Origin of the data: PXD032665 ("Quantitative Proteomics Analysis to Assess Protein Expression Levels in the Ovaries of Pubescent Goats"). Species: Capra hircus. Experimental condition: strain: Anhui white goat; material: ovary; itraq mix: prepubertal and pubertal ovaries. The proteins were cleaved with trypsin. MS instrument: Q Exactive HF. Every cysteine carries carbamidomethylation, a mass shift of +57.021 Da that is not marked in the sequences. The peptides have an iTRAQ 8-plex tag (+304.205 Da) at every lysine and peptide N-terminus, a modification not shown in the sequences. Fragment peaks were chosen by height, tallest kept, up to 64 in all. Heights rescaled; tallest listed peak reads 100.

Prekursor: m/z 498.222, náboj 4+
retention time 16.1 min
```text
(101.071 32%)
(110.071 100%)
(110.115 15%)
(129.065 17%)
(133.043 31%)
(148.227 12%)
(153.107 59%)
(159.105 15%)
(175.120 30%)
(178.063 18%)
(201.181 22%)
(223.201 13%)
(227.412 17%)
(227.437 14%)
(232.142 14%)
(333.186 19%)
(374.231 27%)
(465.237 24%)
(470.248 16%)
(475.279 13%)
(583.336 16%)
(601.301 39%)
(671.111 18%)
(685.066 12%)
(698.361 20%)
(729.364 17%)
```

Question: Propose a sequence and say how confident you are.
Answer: CQCQGGHCDLHTGR
Reliability: 0.99

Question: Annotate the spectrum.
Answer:
* 101.07 = imm(Q)
* 110.07 = imm(H)
* 133.04 = imm(C(cam))
* 175.12 = y1
* 232.14 = y2
* 333.19 = y3
* 465.24 = b1
* 470.25 = y4
* 583.34 = y5
* 698.36 = y6

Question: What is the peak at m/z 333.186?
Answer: Peak m/z 333.186 -> y3: the last 3 residues (TGR), charge 1+.

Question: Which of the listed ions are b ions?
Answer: b1.

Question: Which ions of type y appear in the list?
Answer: y1, y2, y3, y4, y5 and y6.

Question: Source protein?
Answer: Laminin subunit alpha-5 (A0A8C2PAL0), residues 2064 to 2077; the same sequence is also encoded elsewhere (other genes: 1).